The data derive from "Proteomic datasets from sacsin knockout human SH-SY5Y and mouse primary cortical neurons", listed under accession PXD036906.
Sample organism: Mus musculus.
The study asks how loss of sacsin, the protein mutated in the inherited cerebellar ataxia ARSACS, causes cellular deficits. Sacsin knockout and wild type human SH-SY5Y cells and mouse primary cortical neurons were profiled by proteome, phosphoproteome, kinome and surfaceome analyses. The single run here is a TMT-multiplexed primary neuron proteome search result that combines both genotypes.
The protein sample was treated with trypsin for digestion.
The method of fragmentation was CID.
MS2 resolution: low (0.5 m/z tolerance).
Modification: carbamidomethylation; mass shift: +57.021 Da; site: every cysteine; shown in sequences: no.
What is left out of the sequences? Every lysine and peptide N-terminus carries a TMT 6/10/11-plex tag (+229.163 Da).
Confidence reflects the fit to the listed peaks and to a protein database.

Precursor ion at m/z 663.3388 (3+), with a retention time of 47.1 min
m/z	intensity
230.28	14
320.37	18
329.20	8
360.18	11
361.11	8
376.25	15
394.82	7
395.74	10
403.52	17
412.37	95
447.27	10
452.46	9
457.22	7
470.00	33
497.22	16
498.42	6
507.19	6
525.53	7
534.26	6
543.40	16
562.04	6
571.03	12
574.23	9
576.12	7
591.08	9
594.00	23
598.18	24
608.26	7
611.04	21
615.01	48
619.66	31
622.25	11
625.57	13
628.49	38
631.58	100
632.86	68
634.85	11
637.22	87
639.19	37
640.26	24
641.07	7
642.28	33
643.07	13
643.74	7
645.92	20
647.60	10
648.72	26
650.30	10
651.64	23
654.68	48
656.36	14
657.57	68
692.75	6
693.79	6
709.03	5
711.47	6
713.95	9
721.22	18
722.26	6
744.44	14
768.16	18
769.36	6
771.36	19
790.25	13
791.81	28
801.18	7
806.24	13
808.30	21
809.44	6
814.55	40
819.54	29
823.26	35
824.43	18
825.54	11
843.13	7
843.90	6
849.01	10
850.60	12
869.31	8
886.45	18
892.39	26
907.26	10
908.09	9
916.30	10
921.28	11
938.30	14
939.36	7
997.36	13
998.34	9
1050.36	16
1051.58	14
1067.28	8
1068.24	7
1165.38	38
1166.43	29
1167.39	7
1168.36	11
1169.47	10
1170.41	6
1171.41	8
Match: LSSGFSLEDPQTHANR
How sure: near certain
Matched intensity: 37%
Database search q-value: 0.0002
From protein: Heat shock protein HSP 90-alpha (Hsp90aa1, P07901)
Residues: 673-688
Order not shown by the fragments: L1-G4
Annotation: y3 360.18, y7 2+ 412.37, y8 2+ 470.00, y4 497.22, y4 M+1 498.42, y9 2+ 534.26, b4 574.23, y5 598.18, b10 2+ 631.58, precursor-H2O 3+ 657.57, b5 721.22, b5 M+1 722.26, b6-H2O 790.25, b6 808.30, b6 M+1 809.44, b13 2+ or y15-H2O 2+ 814.55, y7 823.26, y7 M+1 824.43, b14 2+ 850.60, b15 2+ 907.26, b7 or y8-NH3 921.28, y8 938.30, y8 M+1 939.36, b8 1050.36, y9 1067.28, y9 M+1 1068.24, b9 1165.38, b9 M+1 1166.43